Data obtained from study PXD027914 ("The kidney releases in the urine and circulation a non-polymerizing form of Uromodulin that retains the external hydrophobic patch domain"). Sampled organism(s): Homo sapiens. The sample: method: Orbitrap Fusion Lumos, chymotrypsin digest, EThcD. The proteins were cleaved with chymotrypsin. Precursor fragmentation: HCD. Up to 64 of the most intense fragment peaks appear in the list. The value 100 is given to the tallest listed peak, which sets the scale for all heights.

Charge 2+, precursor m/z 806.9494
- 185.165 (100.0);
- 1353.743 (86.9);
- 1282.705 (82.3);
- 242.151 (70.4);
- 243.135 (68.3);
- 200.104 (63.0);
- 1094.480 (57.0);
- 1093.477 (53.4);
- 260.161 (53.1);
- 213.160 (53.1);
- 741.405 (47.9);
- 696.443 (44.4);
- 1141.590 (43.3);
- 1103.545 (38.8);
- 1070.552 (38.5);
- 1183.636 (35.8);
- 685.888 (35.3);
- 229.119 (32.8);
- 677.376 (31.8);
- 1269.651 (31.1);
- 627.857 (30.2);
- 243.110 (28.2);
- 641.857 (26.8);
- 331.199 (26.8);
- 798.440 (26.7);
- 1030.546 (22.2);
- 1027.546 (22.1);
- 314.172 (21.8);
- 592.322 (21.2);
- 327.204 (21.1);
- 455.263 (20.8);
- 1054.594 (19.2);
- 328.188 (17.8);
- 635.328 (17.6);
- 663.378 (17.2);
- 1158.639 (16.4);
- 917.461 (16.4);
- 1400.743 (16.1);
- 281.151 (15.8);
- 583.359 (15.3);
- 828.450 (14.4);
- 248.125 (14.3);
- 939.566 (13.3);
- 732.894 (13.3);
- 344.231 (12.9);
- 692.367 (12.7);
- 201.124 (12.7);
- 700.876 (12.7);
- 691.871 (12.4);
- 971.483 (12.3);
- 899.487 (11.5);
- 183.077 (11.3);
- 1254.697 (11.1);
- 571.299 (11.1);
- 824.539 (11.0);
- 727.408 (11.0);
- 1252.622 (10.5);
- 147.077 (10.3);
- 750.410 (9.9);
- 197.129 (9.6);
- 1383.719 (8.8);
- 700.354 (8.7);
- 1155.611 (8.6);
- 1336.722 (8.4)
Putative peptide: VINQKLKDDEVAQL 99%
Modified residues: none
Error: +0.7 ppm
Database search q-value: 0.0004
Protein match: L-lactate dehydrogenase B chain (LDHB, P07195)
Location: 304-317
Order not shown by the fragments: V1-I2
Assignments:
- 185.165 (100.0) [a2+];
- 1353.743 (86.9) [b12+];
- 1282.705 (82.3) [b11+];
- 242.151 (70.4) [y2-H2O+];
- 243.135 (68.3) [y2-NH3+];
- 200.104 (63.0) [int(AQ)];
- 1094.480 (57.0) [?];
- 1093.477 (53.4) [?];
- 260.161 (53.1) [y2+];
- 213.160 (53.1) [b2+];
- 741.405 (47.9) [b13++];
- 696.443 (44.4) [b6+];
- 1141.590 (43.3) [?];
- 1103.545 (38.8) [?];
- 1070.552 (38.5) [?];
- 1183.636 (35.8) [b10+];
- 685.888 (35.3) [?];
- 229.119 (32.8) [int(EV)];
- 677.376 (31.8) [b12++];
- 1269.651 (31.1) [?];
- 627.857 (30.2) [?];
- 243.110 (28.2) [int(NQ)];
- 641.857 (26.8) [b11++];
- 331.199 (26.8) [y3+];
- 798.440 (26.7) [prec-NH3++];
- 1030.546 (22.2) [y9+];
- 1027.546 (22.1) [?];
- 314.172 (21.8) [y3-NH3+];
- 592.322 (21.2) [b10++];
- 327.204 (21.1) [b3+];
- 455.263 (20.8) [b4+];
- 1054.594 (19.2) [b9+];
- 328.188 (17.8) [?];
- 635.328 (17.6) [?];
- 663.378 (17.2) [?];
- 1158.639 (16.4) [y10+];
- 917.461 (16.4) [y8+];
- 1400.743 (16.1) [y12+];
- 281.151 (15.8) [?];
- 583.359 (15.3) [b5+];
- 828.450 (14.4) [?];
- 248.125 (14.3) [?];
- 939.566 (13.3) [b8+];
- 732.894 (13.3) [b13-NH3++];
- 344.231 (12.9) [?];
- 692.367 (12.7) [y12-NH3++];
- 201.124 (12.7) [int(EV-CO)];
- 700.876 (12.7) [y12++];
- 691.871 (12.4) [y12-H2O++];
- 971.483 (12.3) [?];
- 899.487 (11.5) [?];
- 183.077 (11.3) [?];
- 1254.697 (11.1) [?];
- 571.299 (11.1) [?];
- 824.539 (11.0) [b7+];
- 727.408 (11.0) [?];
- 1252.622 (10.5) [?];
- 147.077 (10.3) [?];
- 750.410 (9.9) [?];
- 197.129 (9.6) [?];
- 1383.719 (8.8) [y12-NH3+];
- 700.354 (8.7) [?];
- 1155.611 (8.6) [?];
- 1336.722 (8.4) [b12-NH3+]